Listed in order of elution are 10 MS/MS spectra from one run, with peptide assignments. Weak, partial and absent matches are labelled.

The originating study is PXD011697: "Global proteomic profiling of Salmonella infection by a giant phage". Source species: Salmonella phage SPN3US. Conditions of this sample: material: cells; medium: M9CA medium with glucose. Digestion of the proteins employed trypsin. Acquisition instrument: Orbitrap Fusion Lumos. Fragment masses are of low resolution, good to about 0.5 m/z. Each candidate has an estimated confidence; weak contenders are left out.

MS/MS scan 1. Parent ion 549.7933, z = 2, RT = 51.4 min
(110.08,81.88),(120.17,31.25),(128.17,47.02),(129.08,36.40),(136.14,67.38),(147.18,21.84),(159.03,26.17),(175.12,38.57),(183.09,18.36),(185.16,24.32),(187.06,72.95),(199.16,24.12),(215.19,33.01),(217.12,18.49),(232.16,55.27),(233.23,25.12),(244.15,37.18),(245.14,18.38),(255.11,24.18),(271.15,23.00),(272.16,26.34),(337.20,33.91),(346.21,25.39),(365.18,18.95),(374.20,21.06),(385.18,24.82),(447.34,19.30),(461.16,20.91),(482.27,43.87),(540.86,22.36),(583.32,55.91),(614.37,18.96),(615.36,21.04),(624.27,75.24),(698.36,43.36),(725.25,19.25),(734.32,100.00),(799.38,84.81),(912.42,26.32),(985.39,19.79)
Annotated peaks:
  799.38 y7
  187.06 b2
  583.32 y5
  482.27 y4
  698.36 y6
  175.12 y1
  272.16 y2 or a3
  912.42 y8
  159.03 a2
  385.18 y3
  255.11 y2-NH3
  540.86 precursor-H2O 2+
Peptide: N(deam)AITDTPLPR
Match confidence: 95%
Elemental formula: C47H79N13O17
Bonds covered: 7 of 9
Precursor neutral mass: 1097.572 Da

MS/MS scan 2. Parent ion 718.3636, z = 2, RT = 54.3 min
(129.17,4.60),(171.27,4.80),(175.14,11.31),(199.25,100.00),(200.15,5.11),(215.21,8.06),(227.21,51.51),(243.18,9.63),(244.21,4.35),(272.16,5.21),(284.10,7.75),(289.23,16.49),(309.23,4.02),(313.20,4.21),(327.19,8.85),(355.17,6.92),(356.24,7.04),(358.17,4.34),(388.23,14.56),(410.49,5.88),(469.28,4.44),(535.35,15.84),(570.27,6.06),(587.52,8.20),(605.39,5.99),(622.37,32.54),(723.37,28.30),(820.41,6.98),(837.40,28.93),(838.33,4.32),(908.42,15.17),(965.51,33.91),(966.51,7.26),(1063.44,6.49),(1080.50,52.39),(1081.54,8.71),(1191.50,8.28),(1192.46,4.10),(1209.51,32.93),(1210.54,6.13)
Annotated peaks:
  199.25 a2
  1080.50 y10
  227.21 b2
  965.51 y9
  1209.51 y11
  622.37 y5
  837.40 y7
  723.37 y6
  289.23 y2
  535.35 y4
  908.42 y8
  388.23 y3
  175.14 y1
  1081.54 y10 iso1
  1191.50 y11-H2O
  966.51 y9 iso1
  356.24 b3
  820.41 y7-NH3
  1063.44 y10-NH3
  1210.54 y11 iso1
  272.16 y2-NH3
  838.33 y7 iso1
Peptide: LLEN(deam)GANTSFVNR
Match confidence: 99%
Elemental formula: C61H98N18O22
Bonds covered: 11 of 12
Precursor neutral mass: 1434.713 Da

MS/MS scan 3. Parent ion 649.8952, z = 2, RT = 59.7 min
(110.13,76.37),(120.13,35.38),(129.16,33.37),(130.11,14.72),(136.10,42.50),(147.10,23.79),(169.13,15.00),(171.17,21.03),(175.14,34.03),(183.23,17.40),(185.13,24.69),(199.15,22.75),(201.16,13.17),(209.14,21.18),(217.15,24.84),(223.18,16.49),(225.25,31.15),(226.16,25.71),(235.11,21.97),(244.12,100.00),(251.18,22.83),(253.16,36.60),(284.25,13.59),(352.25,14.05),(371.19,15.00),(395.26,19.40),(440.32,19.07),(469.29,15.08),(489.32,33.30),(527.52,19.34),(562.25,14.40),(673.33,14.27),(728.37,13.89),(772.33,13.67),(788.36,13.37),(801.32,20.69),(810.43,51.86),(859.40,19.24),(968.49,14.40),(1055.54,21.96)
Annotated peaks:
  244.12 y2
  110.13 immonium H
  810.43 y8
  253.16 b2
  129.16 y1-H2O
  489.32 b4
  225.25 a2
  147.10 y1
  235.11 b2-H2O
  1055.54 b10
  859.40 b8
  440.32 y4
  673.33 b6
  352.25 b3
  772.33 b7
Peptide: (+26)-LLVHPSVSPVPK
Match confidence: 85%
Bonds covered: 8 of 11
Precursor neutral mass: 1297.776 Da

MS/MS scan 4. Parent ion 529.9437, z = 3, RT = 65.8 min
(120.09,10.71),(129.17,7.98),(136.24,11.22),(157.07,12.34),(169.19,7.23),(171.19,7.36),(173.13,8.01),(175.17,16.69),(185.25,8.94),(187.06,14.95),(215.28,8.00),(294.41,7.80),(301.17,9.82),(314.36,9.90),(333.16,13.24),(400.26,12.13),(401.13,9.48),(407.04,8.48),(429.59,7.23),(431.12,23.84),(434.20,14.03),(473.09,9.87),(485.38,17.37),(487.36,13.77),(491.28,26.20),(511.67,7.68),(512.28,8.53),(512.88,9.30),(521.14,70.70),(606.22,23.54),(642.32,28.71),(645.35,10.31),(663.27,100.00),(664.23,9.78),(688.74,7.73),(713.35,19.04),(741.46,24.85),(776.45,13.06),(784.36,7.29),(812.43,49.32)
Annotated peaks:
  663.27 y7
  812.43 b7
  642.32 b5
  491.28 y5
  741.46 b6
  606.22 y6
  713.35 y14 2+ or a6
  175.17 y1
  434.20 y4
  333.16 y3
  776.45 y8
  157.07 y1-H2O
  400.26 b3
  645.35 y7-H2O
  301.17 b2
  664.23 y7 iso1
  407.04 b7 2+
Peptide: YHVELVAIGN(deam)GTASR
Match confidence: 99%
Elemental formula: C69H110N20O23
Bonds covered: 11 of 14
Precursor neutral mass: 1586.809 Da

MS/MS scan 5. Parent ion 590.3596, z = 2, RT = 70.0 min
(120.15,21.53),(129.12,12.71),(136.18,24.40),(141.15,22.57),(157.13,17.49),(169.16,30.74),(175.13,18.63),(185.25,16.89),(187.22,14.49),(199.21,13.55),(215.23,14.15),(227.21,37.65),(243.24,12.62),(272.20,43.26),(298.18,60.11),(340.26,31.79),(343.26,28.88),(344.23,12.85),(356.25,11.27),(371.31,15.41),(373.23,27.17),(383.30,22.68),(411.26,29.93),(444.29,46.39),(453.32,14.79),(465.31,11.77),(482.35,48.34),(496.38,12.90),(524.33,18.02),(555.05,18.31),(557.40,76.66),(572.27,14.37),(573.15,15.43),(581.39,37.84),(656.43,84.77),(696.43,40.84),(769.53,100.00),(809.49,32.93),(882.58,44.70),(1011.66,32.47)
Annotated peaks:
  769.53 y7
  656.43 y6
  557.40 y5
  298.18 b3
  444.29 y4
  882.58 y8
  581.39 precursor-H2O 2+
  1011.66 y9
  169.16 b2
  411.26 b4
  373.23 y3
  383.30 a4
  141.15 a2
  175.13 y1
  555.05 y10 2+
  524.33 b5
  157.13 y1-H2O
  496.38 a5
  356.25 y3-NH3
Peptide: APQ(deam)ILVLAPTR
Match confidence: 99%
Elemental formula: C54H94N14O15
Bonds covered: 9 of 10
Precursor neutral mass: 1178.705 Da

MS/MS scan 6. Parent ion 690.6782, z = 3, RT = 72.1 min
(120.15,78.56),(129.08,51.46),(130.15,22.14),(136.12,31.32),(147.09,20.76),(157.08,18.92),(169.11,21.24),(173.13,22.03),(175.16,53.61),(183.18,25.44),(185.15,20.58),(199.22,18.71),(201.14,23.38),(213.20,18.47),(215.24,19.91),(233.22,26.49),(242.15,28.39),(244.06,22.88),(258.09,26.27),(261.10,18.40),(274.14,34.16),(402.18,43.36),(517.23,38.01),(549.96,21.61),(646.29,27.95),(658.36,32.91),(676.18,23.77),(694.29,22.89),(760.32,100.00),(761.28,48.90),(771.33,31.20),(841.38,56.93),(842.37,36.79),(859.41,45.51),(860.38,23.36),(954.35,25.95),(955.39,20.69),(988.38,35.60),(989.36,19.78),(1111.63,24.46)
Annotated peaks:
  760.32 y6
  120.15 immonium F
  841.38 b7
  175.16 y1
  761.28 y6 iso1
  859.41 y7
  402.18 y3
  517.23 y4
  842.37 b7 iso1
  988.38 y8
  274.14 y2
  136.12 immonium Y
  646.29 y5
  954.35 b8
  860.38 y7 iso1
  694.29 b6
  549.96 y9-H2O 2+
  989.36 y8 iso1
  157.08 y1-H2O
Peptide: KVDYSTFLQEVNQ(deam)DQVR
Match confidence: 90%
Next best: KVDYSTFLQEVN(deam)QDQVR [5%]
The doubt is over which residue is modified.
Elemental formula: C90H140N24O32
Bonds covered: 11 of 16
Precursor neutral mass: 2069.013 Da

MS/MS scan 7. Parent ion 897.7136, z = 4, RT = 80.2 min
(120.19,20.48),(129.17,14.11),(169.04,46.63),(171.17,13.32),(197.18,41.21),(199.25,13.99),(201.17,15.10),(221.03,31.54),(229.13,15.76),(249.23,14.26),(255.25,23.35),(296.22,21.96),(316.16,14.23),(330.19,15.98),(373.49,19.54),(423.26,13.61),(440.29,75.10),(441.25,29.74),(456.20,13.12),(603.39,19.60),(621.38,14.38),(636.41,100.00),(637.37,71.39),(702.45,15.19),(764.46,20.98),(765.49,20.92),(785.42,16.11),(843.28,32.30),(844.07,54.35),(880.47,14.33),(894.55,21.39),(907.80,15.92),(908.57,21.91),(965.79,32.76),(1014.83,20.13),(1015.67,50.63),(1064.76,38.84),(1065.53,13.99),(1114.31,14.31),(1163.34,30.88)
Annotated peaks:
  636.41 y6
  440.29 y4
  1064.76 y19 2+
  965.79 y17 2+
  221.03 a2 or y4 2+
  441.25 y4 iso1
  255.25 y2-NH3
  894.55 y8
  765.49 y7
  120.19 immonium F
  603.39 b6-NH3
  702.45 b7-NH3
  880.47 y24 3+
  1114.31 y20 2+
  249.23 b2
  423.26 y4-NH3
Peptide: FTNSAVVETVDTPVVVDEPRPVENVEQ(deam)PVPAPR
Match confidence: 70%
Next best: FTNSAVVETVDTPVVVDEPRPVEN(deam)VEQPVPAPR [15%]
The doubt is over which residue is modified.
Precursor neutral mass: 3586.825 Da

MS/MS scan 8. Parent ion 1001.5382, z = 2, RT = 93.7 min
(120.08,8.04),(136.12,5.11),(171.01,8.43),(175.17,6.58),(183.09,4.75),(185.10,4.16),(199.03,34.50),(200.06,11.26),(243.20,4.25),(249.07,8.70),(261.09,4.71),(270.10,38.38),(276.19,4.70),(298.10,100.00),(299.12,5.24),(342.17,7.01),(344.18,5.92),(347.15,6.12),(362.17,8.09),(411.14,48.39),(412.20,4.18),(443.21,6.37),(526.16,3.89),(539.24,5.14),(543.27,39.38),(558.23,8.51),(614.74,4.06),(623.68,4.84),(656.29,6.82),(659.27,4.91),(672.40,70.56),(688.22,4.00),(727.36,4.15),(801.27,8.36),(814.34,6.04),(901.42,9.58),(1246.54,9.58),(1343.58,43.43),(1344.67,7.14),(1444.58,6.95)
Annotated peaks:
  298.10 b3
  672.40 y13 2+
  411.14 b4
  1343.58 y13
  543.27 y5
  270.10 a3
  199.03 b2
  901.42 y9
  1246.54 y12
  558.23 b5
  171.01 a2
  120.08 immonium F
  1344.67 y13 iso1
  1444.58 y14
  656.29 y6
  175.17 y1
  814.34 y8
  659.27 b6
  623.68 y12 2+
  276.19 y2
  412.20 b4 iso1
  727.36 y7
  614.74 y12-H2O 2+
  526.16 y5-NH3
Peptide: (+26)-DGVLFTPPFTSSALPGITR
Match confidence: 85%
Bonds covered: 13 of 18
Precursor neutral mass: 2001.062 Da

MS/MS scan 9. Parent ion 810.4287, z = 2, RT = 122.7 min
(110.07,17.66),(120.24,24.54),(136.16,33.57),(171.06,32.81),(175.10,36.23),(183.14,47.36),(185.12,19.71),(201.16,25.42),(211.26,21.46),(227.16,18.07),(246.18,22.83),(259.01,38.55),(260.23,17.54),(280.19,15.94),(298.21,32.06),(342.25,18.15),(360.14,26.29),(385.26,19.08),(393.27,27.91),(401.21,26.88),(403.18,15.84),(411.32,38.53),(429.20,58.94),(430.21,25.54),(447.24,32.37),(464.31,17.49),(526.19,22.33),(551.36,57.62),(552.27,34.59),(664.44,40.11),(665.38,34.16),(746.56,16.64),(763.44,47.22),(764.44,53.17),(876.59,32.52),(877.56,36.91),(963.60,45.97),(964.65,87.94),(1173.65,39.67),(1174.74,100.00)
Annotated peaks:
  429.20 b4-H2O
  551.36 y5
  763.44 y7
  963.60 y9
  664.44 y6
  1173.65 y11
  259.01 b2
  175.10 y1
  876.59 y8
  447.24 b4
  393.27 y3
  360.14 b3
  120.24 immonium F
  246.18 y2
  526.19 b5-H2O
  342.25 b3-H2O
  464.31 y4
Peptide: (pyro)-EM(ox)TSPLSLVISAFAR
Match confidence: 70%
Precursor neutral mass: 1618.843 Da

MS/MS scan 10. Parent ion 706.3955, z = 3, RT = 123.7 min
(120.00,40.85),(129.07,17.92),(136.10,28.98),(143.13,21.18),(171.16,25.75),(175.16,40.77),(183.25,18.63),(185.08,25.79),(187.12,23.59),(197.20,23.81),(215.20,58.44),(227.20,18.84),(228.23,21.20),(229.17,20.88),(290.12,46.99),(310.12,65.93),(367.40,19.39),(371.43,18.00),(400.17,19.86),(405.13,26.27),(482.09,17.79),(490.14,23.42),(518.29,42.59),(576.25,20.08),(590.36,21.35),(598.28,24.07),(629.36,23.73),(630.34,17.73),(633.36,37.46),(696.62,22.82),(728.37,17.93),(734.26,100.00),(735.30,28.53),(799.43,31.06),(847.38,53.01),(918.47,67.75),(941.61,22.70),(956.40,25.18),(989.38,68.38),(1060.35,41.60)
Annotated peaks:
  734.26 y6
  989.38 y9
  918.47 y8
  310.12 b3-H2O
  215.20 b2
  847.38 y7
  290.12 y2
  518.29 y4
  1060.35 y10
  175.16 y1
  633.36 y5
  799.43 b16 2+
  735.30 y6 iso1
  405.13 y3
  956.40 b9
  197.20 b2-H2O
  187.12 a2
  590.36 b12-H2O 2+
Peptide: LTIPLTLGM(ox)VAAALTDLDDR isolated at M+2
Match confidence: 90%
Elemental formula: C92H159N23O31S
Bonds covered: 12 of 19
Precursor neutral mass: 2116.165 Da (M+2 peak)